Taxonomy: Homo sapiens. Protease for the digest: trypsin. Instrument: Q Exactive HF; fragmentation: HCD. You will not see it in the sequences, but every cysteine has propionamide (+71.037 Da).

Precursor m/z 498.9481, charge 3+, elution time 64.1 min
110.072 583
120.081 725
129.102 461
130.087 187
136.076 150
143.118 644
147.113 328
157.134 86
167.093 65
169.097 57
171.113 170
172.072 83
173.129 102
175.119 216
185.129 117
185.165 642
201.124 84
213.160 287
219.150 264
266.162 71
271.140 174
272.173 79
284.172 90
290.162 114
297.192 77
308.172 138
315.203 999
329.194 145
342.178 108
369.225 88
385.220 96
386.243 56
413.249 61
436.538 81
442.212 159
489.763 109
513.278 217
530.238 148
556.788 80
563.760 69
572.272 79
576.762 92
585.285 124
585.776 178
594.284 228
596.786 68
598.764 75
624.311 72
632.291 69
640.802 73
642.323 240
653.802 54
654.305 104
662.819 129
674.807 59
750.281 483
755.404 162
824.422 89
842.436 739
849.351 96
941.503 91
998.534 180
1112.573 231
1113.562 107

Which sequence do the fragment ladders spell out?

For precursor m/z 498.9481 and charge 3+: neutral mass 1493.822 Da.

y ladder from the C-terminus, baseline water + proton = 19.018:
y1 147.113: +128.095 = K
y2 284.172: +137.059 = H
y3 385.220: +101.048 = T
y(n) 513.278: +128.058 = a mass that would fit Q, or A + G
y(n) 642.323: +129.045 = E
y(n) 755.404: +113.081 = L/I
y(n) 842.436: +87.032 = S
y(n) 941.503: +99.067 = V
y(n) 998.534: +57.031 = G
y(n) 1112.573: +114.039 = N
Difference between MH+ and the last y ion: 382.26 = unidentified residues

Combined: {382.26}NGVSLE{128.058}THK. These steps give only the mass of each gap. Mass does not tell L from I, so L stands for either.

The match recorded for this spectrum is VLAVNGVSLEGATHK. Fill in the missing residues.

VLAV weighs 382.258, for the gap of 382.26.
GA weighs 128.059, for the gap of 128.058.
The whole peptide comes to 1493.820 Da, against 1493.822 measured.

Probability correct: 99%
Labelled peaks:
147.113,y1
284.172,y2
385.220,y3
513.278,y5
642.323,y6
755.404,y7
842.436,y8
941.503,y9
998.534,y10
1112.573,y11
556.788,y11^2+
213.160,b2
129.102,y1-18
130.087,y1-17
266.162,y2-18
624.311,y6-18
824.422,y8-18
185.165,a2
271.140,int(VNG)
342.178,int(AVNG)
110.072,immonium H